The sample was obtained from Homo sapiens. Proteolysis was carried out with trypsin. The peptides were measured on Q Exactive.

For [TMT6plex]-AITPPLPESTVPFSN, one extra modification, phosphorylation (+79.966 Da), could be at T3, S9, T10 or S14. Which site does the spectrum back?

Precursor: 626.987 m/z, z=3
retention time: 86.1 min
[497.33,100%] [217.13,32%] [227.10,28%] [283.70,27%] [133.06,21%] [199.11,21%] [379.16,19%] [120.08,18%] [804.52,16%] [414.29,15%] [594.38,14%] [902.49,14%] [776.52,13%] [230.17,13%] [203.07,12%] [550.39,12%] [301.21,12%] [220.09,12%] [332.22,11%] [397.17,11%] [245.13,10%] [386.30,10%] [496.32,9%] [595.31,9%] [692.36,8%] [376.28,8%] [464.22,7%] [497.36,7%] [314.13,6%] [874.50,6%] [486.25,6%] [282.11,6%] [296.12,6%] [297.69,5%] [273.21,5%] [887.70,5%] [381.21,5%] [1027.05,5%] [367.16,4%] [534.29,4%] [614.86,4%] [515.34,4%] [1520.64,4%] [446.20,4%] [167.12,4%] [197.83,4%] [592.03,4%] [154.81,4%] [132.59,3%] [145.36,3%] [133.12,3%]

Localization to T3 is in line with b3 at 595.31, b4 at 692.36 and b6 at 902.49; localization to S9 is not. ion(s): b3 at 595.31, b4 at 692.36 and b6 at 902.49 | fits: T3 | does not fit: T10. A modification at T3 accounts for y2 at 220.09, b3 at 595.31 and b6 at 902.49, whereas one at S14 does not. The modification resides on T3; written in full, [TMT6plex]-AIT[Phospho]PPLPESTVPFSN.

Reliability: high, 99%
Annotation: y1 +N at 133.06, y2 +S at 220.09, y3 +F at 367.16, y4 +P at 464.22, b1 +[TMT6plex]-A at 301.21, b2 +I at 414.29, b3 +T[Phospho] at 595.31, b4 +P at 692.36, b6 +PL at 902.49, y2-NH3 at 203.07, y4-H2O at 446.20, b3-H3PO4 at 497.33, b4-H3PO4 at 594.38, b6-H3PO4 at 804.52, a1 at 273.21, a2 at 386.30, a6 at 874.50, int PE-CO at 199.11, int PF-CO at 217.13, int PE at 227.10, int PF at 245.13, int PES-H2O at 296.12, int PES at 314.13, int PPLPE at 534.29, immonium F at 120.08, whole tag at 230.17